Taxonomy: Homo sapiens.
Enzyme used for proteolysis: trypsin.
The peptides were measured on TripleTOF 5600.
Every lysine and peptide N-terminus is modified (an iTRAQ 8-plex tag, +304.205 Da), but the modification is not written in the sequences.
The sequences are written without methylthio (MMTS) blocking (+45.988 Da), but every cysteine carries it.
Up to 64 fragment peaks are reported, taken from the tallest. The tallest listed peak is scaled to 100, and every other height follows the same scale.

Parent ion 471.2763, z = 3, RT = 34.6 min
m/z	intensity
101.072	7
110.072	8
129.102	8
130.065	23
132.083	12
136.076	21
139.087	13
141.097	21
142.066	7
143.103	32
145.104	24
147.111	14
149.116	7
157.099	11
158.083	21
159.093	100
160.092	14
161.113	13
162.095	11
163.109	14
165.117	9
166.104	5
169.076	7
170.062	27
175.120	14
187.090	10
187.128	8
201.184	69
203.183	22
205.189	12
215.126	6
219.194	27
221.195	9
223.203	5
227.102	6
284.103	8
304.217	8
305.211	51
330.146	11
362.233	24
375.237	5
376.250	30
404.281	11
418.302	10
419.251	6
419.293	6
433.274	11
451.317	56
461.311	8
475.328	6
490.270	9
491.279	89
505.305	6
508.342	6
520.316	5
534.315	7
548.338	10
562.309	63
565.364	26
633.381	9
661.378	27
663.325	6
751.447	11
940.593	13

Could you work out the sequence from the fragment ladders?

The precursor at m/z 471.2763 with charge 3+ has a neutral mass of 1410.807 Da.

The y series goes from the C-terminus, and its starting value is water plus a proton (19.018):
y1 451.317: +432.299 = K(+304.21)
y2 565.364: +114.047 = N
y3 751.447: +186.083 = W
Remainder from the last y ion to MH+: 660.37 = an unassigned stretch

b series, read from the N-terminus, beginning at a proton (1.007):
b1 376.250: +375.243 = A with the terminal +304.21
b2 491.279: +115.029 = D
b3 562.309: +71.030 = A
b4 661.378: +99.069 = V
Final b -> MH+ less water: 732.43 = an unassigned stretch

ADAVWNK, calculated mass 1410.808 Da, is the peptide that was matched.

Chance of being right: 98%
Peak labels: 451.317: y1; 565.364: y2; 751.447: y3; 376.250: b1; 491.279: b2; 562.309: b3; 661.378: b4; 548.338: y2-17; 534.315: a3; 159.093: imm W; 305.211: tag ion